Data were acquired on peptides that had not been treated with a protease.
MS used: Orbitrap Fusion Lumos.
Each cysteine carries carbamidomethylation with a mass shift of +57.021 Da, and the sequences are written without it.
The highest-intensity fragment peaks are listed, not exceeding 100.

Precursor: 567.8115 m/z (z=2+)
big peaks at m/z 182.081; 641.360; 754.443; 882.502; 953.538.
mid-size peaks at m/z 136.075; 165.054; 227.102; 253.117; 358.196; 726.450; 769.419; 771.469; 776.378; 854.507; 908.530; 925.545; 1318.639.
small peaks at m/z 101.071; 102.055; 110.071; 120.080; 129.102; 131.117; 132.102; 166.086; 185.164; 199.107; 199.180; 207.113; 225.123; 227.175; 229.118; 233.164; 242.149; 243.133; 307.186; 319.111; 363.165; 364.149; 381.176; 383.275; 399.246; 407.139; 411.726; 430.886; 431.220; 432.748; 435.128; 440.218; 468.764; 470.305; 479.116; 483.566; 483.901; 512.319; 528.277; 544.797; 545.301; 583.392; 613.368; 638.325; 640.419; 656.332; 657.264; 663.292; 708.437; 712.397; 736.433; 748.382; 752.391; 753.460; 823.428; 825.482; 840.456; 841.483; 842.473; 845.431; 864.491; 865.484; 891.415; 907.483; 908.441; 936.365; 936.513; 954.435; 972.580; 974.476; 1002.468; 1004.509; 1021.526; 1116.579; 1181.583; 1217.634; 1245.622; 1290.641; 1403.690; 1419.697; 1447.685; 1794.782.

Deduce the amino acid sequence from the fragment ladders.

For precursor m/z 567.8115 and charge 2+: neutral mass 1133.608 Da.

The y ions, taken from the C-terminus, build up from water plus a proton (19.018):
y1 182.081: +163.063 = Y
y2 253.117: +71.036 = A
y3 381.176: +128.059 = Q
y 908.441: +527.265 = a gap of unknown composition
y 1021.526: +113.085 = L/I
Last y ion to MH+: 113.09 = L/I

The b-ion series, read from the N-terminus, with a start of 1.007 (one proton):
b2 227.175: +226.168 = tentatively L/I + L/I
b3 383.275: +156.100 = R
b4 512.319: +129.044 = E
b5 641.360: +129.041 = E
b6 754.443: +113.083 = L/I
b7 882.502: +128.059 = Q
b8 953.538: +71.036 = A
From the final b ion to the full peptide (MH+, water subtracted): 163.07 = Y

LLREELQAY, calculated mass 1133.608 Da, is the peptide that was matched. The ladders do not distinguish L from I.

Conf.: 0.99
Explained peaks: b(7) at 882.502; b(6) at 754.443; b(8) at 953.538; y(1) at 182.081; b(5) at 641.360; y(2) at 253.117; a(8) at 925.545; imm Y at 136.075; a(6) at 726.450; a(7) at 854.507; b(8)-NH3 at 936.513; imm Q at 101.071; a(5) at 613.368; y(7) at 908.441; a(2) at 199.180; internal-LQ at 242.149; y(3)-H2O at 363.165; b(3) at 383.275; internal-EL at 243.133; b(6)-H2O at 736.433; internal-LREE at 528.277; y(8)-NH3 at 1004.509; imm E at 102.055; y(7)-NH3 at 891.415; y(3) at 381.176; b(4) at 512.319; b(7)-H2O 2+ at 432.748; internal-EL-H2O at 225.123; b(8)-NH3 2+ at 468.764; y(3)-NH3 at 364.149; b(2) at 227.175; y(8) at 1021.526; b(7)-H2O at 864.491